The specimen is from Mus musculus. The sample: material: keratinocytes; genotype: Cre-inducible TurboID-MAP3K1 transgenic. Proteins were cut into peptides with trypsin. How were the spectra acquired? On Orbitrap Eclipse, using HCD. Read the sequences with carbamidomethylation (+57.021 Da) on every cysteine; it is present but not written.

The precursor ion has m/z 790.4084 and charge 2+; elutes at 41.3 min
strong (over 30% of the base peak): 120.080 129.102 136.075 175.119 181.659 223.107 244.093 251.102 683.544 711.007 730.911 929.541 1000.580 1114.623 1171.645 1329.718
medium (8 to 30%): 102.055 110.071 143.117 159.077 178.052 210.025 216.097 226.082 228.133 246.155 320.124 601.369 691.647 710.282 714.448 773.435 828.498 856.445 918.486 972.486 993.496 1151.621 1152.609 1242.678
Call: SYSAGNASQLELLAR - 0.99
Mods: none
Elemental formula: C67H110N20O24
Calculated mass: 1578.8002 Da
Precursor error: +1.3 ppm
Backbone bonds with an ion: 10 of 14
From protein: KN motif and ankyrin repeat domains 1 (Kank1, E9Q238)
Position in protein: 323-337
Taxon: Mus musculus
Neutral mass: 1578.802 Da
Residues the ladder does not order: S1-Y2, S8-Q9, E11-L13
Interpreted peaks: 102.055 Imm-E; 136.075 Imm-Y; 159.077 internal SA; 175.119 y1; 216.097 internal SQ; 223.107 a2; 246.155 y2; 251.102 b2; 320.124 b3-H2O; 601.369 y5; 714.448 y6; 929.541 y8; 1000.580 y9; 1114.623 y10; 1171.645 y11; 1242.678 y12; 1329.718 y13